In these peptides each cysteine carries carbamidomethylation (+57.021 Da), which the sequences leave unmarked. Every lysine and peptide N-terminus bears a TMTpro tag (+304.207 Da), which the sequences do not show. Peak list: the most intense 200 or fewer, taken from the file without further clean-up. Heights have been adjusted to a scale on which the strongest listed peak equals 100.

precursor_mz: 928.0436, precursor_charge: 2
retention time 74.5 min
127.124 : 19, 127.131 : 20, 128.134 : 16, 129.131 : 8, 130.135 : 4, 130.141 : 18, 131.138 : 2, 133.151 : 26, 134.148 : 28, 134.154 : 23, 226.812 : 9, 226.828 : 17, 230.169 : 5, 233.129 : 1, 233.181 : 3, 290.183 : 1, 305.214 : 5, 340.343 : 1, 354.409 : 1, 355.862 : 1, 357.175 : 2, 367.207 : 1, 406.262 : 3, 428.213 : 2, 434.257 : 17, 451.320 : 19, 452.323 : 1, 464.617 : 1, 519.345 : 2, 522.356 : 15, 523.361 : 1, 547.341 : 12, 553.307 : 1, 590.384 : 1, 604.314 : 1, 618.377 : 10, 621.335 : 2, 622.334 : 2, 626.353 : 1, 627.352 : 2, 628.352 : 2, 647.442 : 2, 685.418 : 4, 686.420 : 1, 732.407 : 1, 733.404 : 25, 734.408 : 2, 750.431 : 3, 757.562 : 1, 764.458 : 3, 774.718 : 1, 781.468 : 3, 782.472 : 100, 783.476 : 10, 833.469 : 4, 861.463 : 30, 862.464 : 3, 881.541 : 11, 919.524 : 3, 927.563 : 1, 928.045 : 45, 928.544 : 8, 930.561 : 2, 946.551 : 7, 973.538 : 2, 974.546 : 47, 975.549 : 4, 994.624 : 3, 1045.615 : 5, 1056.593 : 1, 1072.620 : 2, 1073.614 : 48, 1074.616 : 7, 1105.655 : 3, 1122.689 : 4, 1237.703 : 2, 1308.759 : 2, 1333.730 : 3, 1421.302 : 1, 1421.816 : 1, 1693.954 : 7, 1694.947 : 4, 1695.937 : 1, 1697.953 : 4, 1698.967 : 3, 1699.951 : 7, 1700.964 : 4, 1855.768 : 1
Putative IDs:
1) ELADQLVPYAK | confident
Chemical formula: C73[13C]14H141N15[15N]4O24 | Calculated monoisotopic mass: 1854.0748 Da | Matched intensity: 86% | Neutral mass: 1854.073 Da
Fragment assignments: 127.124 reporter ion | 127.131 reporter ion | 128.134 reporter ion | 129.131 reporter ion | 130.135 reporter ion | 130.141 reporter ion | 131.138 reporter ion | 133.151 reporter ion | 134.148 reporter ion | 134.154 reporter ion | 305.214 intact tag | 357.175 int DQL | 406.262 a1 | 428.213 int LADQ | 434.257 b1 | 451.320 y1 | 452.323 y1 iso1 | 519.345 a2 | 522.356 y2 | 523.361 y2 iso1 | 547.341 b2 | 590.384 a3 | 618.377 b3 | 685.418 y3 | 686.420 y3 iso1 | 733.404 b4 | 734.408 b4 iso1 | 764.458 y4-H2O | 782.472 y4 | 783.476 y4 iso1 | 833.469 a5 | 861.463 b5 | 862.464 b5 iso1 | 881.541 y5 | 919.524 parent-NH3^2 | 928.045 parent^2 | 928.544 parent^2 iso1 | 946.551 a6 | 974.546 b6 | 975.549 b6 iso1 | 994.624 y6 | 1045.615 a7 | 1056.593 b7-NH3 | 1073.614 b7 | 1074.616 b7 iso1 | 1105.655 y7-NH3 | 1122.689 y7 | 1237.703 y8 | 1333.730 b9

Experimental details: The digest was prepared with trypsin. The data come from Orbitrap Fusion Lumos.